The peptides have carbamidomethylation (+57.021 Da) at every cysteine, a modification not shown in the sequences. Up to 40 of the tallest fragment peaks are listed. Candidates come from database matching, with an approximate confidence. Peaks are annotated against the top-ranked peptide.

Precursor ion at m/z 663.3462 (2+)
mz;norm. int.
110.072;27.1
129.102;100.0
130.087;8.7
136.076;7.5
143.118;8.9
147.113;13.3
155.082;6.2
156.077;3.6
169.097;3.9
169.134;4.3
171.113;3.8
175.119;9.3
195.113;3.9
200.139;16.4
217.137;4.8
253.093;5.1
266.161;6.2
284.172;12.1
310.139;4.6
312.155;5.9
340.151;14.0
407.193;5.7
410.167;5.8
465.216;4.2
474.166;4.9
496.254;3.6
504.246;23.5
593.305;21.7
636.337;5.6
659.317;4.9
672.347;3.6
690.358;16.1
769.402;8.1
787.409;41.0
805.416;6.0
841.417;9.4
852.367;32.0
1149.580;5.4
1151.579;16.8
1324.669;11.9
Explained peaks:
- y1-H2O, 129.10
- y7, 787.41
- imm(H), 110.07
- internal-PPPPD, 504.25
- y5, 593.31
- y6, 690.36
- b3, 340.15
- y1, 147.11
- y2, 284.17
- y1-NH3, 130.09
- y7-H2O, 769.40
- y2-H2O, 266.16
- a3, 312.16
- internal-PPPD, 407.19
- b6, 636.34
- internal-PPD, 310.14
- y4, 496.25
- y6-H2O, 672.35
Rank 1: (pyro)-QDLAKPPPPDHK (99%)
PTMs: cyclisation to pyroglutamate on the N-terminus
Elemental formula: C60H92N16O18
Calculated monoisotopic mass: 1324.6776 Da
Share of listed intensity explained: 64%
Backbone bonds with an ion: 7 of 11
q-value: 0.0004
Observed mass: 1324.678 Da

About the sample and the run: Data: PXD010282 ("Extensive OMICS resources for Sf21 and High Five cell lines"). Species in the dataset: Spodoptera frugiperda and Trichoplusia ni. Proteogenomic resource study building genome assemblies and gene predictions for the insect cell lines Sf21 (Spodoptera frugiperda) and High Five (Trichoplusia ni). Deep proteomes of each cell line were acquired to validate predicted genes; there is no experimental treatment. Conditions of this sample: strain: Sf21; material: cells; extract: tryptic peptides, high pH reversed-phase prefractionated; method: MaxQuant Andromeda peak list, HCD FTMS. Enzyme used for proteolysis: trypsin. Charge deconvolution was applied to those fragments whose charge was readable.